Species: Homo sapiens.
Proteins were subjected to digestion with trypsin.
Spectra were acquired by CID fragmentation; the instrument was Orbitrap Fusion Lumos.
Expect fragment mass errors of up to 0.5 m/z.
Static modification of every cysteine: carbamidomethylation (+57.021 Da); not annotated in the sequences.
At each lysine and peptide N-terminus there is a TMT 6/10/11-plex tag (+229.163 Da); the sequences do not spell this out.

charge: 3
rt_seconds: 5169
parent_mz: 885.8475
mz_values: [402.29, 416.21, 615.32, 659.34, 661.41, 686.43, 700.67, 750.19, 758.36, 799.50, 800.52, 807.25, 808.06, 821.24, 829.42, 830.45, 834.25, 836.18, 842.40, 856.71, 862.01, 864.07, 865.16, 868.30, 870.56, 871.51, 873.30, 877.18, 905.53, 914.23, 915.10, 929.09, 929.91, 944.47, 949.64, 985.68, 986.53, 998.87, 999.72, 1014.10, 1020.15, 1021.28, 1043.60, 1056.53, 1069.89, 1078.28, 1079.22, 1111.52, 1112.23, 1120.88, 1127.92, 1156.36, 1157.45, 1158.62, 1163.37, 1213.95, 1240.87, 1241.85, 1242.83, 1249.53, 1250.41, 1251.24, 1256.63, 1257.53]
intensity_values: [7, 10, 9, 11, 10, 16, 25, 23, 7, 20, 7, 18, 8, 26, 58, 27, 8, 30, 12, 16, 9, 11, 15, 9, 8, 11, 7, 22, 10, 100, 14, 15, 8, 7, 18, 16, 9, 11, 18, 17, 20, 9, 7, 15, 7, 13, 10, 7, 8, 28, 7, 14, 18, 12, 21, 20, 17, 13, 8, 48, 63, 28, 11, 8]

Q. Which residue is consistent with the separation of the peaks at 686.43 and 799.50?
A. A residue mass of 113.08, that of leucine or isoleucine (L/I), matches the observed gap of 113.07.

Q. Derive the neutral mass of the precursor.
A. 2654.521 Da, obtained as 3 × (m/z − 1.00728).

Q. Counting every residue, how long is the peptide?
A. A total of 22 residues.

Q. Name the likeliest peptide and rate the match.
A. TAVNALWGKVNVDAVGGEALGR - 0.99

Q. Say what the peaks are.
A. 416.21: y4, 659.34: y7, 758.36: y8, 829.42: y9, 944.47: y10, 1043.60: y11, 1256.63: y13, 836.18: y15++, 929.09: y16++, 1078.28: y19++, 1127.92: y20++, 1163.37: y21++, 402.29: b2, 615.32: b4, 686.43: b5, 799.50: b6, 700.67: b9++, 750.19: b10++, 856.71: b12++, 914.23: b13++, 949.64: b14++, 1120.88: b18++, 1156.36: b19++, 807.25: b11++ or y14++, 985.68: y17++ or b7, 800.52: b6 isotope, 830.45: y9 isotope, 1257.53: y13 isotope

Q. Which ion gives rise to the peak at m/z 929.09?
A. The peak at m/z 929.09 is y16++: the last 16 residues (WGKVNVDAVGGEALGR), charge 2+.

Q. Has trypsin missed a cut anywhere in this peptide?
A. Yes, 1; the enzyme did not cut after K9.

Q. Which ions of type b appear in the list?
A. b2, b4, b5, b6, b9, b10, b12, b13, b14, b18 and b19.

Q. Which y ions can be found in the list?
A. y4, y7, y8, y9, y10, y11, y13, y15, y16, y19, y20 and y21.